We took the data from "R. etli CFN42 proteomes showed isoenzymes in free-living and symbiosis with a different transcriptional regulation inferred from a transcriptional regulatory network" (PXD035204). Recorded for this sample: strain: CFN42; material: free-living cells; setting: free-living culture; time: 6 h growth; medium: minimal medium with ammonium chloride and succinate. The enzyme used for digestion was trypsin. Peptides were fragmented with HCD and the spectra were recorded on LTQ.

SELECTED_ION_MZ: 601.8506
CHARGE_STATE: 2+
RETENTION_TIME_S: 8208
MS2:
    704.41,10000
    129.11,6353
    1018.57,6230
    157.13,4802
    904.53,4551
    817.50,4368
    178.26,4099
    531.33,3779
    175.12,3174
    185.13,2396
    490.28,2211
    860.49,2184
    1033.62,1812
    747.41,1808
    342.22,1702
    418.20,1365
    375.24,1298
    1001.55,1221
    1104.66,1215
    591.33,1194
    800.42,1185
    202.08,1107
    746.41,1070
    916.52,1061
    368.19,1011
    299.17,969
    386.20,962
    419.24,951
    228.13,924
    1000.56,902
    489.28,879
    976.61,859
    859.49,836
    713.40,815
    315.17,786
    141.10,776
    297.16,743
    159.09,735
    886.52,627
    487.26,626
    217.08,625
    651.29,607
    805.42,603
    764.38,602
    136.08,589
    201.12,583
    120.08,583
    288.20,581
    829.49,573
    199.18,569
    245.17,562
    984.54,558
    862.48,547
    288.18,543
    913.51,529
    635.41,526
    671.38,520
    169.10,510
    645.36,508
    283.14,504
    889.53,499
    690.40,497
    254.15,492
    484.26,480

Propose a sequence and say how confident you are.
ALNSLTLAMIR
Assignment confidence: secure
Runners-up: none

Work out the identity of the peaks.
704.41 y6, 1018.57 y9, 157.13 a2, 904.53 y8, 817.50 y7, 175.12 y1, 185.13 b2, 490.28 y4, 1001.55 y9-NH3, 202.08 internal NS, 368.19 b4-H2O, 299.17 b3, 386.20 b4, 419.24 y3, 228.13 internal LN, 1000.56 y9-H2O, 315.17 internal LNS, 297.16 internal LNS-H2O, 886.52 y8-H2O, 201.12 internal SL, 288.20 y2

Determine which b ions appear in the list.
b2, b3 and b4.

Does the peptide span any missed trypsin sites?
None were missed.

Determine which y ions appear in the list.
y1, y2, y3, y4, y6, y7, y8 and y9.

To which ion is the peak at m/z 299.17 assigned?
Ion: b3. m/z: 299.17. Corresponds to the first 3 residues (ALN), charge 1+.